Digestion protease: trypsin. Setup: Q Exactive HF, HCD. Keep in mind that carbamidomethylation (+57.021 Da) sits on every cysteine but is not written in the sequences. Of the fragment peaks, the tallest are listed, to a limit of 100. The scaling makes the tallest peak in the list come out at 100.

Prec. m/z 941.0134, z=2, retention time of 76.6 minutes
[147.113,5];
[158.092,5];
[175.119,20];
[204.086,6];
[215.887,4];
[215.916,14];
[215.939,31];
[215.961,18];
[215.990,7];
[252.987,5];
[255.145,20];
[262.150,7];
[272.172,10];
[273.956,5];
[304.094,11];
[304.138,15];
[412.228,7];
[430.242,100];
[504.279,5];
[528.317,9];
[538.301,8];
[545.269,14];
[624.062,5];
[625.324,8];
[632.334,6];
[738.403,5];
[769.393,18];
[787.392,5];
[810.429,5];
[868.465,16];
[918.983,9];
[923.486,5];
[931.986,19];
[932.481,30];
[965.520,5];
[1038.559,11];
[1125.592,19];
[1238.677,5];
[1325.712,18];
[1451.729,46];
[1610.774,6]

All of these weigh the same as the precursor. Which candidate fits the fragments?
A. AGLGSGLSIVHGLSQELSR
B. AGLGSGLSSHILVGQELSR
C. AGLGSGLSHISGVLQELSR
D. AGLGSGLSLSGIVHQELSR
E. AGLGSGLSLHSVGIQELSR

Which one? D, AGLGSGLSLSGIVHQELSR. Tally of matched b and y ions: 8 for A, 7 for B, 7 for C, 11 for D and 8 for E.

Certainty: 99%
Explained peaks:
932.481,precursor-NH3²⁺
175.119,y1
1125.592,y10
1325.712,y12
769.393,y6
868.465,y7
1038.559,y9
625.324,b8-H2O
538.301,b7-H2O
262.150,y2
632.334,y5
1238.677,y11
810.429,b17²⁺
504.279,y4
158.092,y1-NH3
738.403,b9-H2O